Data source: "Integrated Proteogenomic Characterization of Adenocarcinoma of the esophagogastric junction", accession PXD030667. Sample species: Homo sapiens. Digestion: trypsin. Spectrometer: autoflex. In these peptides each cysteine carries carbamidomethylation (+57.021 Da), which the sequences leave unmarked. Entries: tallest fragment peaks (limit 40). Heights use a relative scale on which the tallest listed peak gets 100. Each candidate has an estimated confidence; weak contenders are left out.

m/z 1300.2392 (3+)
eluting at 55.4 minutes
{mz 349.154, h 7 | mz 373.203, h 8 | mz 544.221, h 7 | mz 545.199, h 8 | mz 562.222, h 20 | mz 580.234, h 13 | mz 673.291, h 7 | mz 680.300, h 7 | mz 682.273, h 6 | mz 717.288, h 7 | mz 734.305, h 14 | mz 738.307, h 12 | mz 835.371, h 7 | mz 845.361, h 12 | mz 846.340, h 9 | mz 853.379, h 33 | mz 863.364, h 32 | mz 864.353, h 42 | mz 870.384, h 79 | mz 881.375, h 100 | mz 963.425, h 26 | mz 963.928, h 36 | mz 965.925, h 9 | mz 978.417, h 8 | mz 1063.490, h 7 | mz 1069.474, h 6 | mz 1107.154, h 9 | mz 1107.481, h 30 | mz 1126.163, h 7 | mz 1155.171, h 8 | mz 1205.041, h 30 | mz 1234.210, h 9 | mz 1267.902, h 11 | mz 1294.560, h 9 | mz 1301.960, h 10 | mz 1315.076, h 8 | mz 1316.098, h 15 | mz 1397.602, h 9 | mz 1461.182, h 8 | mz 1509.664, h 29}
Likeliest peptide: SNFSSGPGFPEYGYPADTVWPAM[Oxidation]EQVSSRPTS[Phospho]PEK, probability 0.75; alternatively SNFSSGPGFPEYGYPADTVWPAM[Oxidation]EQVSSRPT[Phospho]SPEK, probability 0.10
Too few site-determining ions to place the modification firmly.
Source protein: Protein transport protein Sec16A (SEC16A, O15027) | Protein positions: 1410-1444 | Neutral mass: 3897.696 Da
Fragment matches (first sequence): b_9 = 881.38 | y_15 2+ = 870.38 | b_9-NH3 = 864.35 | y_16 2+ M+1 = 963.93 | a_9 = 853.38 | b_9-H2O = 863.36 | b_11 = 1107.48 | y_21 2+ = 1205.04 | y_26 2+ = 1509.66 | y_16 2+ = 963.43 | b_6-H2O = 562.22 | b_8 = 734.31 | b_6 = 580.23 | y_6 = 738.31 | prec-NH3 3+ = 1294.56 | y_3 = 373.20 | y_23 2+ = 1315.08 | b_10 = 978.42 | y_18 2+ = 1063.49 | b_3 = 349.15 | b_8-NH3 = 717.29